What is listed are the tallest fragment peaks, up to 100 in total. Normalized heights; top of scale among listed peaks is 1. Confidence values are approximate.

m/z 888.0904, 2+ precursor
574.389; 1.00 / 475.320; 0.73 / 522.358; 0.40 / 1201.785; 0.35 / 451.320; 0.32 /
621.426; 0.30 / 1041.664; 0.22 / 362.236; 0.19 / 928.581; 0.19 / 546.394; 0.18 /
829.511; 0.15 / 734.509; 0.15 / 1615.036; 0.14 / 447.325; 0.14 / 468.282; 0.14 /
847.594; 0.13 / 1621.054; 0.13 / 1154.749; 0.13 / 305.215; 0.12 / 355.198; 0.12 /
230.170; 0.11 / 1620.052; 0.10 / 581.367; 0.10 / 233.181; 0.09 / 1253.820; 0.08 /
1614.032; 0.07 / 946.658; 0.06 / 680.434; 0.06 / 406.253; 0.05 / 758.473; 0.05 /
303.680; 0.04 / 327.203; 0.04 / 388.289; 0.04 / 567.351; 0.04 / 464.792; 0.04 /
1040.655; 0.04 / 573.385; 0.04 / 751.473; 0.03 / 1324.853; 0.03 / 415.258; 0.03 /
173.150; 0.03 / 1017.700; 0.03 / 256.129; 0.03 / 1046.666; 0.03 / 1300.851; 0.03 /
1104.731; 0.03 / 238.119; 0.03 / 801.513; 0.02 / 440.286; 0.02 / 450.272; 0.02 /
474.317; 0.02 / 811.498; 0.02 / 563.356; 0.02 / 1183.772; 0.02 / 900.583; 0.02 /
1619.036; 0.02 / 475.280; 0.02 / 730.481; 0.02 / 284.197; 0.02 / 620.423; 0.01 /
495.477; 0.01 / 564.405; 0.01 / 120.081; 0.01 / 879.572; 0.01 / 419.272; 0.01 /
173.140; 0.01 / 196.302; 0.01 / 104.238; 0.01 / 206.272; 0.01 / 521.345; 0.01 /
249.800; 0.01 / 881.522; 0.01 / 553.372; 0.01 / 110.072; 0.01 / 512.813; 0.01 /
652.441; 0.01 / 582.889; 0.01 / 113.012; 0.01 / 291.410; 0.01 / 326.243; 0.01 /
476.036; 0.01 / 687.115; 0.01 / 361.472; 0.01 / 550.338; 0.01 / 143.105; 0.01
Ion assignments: 451.320 -> y1, 522.358 -> y2, 621.426 -> y3, 734.509 -> y4, 847.594 -> y5, 946.658 -> y6, 1017.700 -> y7, 1104.731 -> y8, 1201.785 -> y9, 1300.851 -> y10, 362.236 -> b1, 475.320 -> b2, 574.389 -> b3, 758.473 -> b5, 829.511 -> b6, 928.581 -> b7, 1041.664 -> b8, 1154.749 -> b9, 1253.820 -> b10, 1324.853 -> b11, 1183.772 -> y9-18, 811.498 -> b6-18, 447.325 -> a2, 546.394 -> a3, 730.481 -> a5, 801.513 -> a6, 900.583 -> a7, 879.572 -> precursor-17(2+), 238.119 -> internal-PSA-18, 256.129 -> internal-PSA, 284.197 -> internal-AVL, 326.243 -> internal-VLI, 355.198 -> internal-VPSA, 468.282 -> internal-PSAVL, 581.367 -> internal-PSAVLI, 305.215 -> cleaved tag
Peptide call: (+304.21)-GLVPSAVLIVAK(+304.21) (0.99)
Formula: C71[13C]14H149N15[15N]4O20 | Calculated mass: 1774.1577 Da | Intensity explained: 78% | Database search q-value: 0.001 | Protein's organism: Homo sapiens | Observed mass: 1774.166 Da

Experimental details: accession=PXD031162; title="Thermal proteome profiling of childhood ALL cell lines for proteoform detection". Derived from Homo sapiens. Digestion enzyme: trypsin. MS2 spectra: HCD, acquired on Q Exactive HF.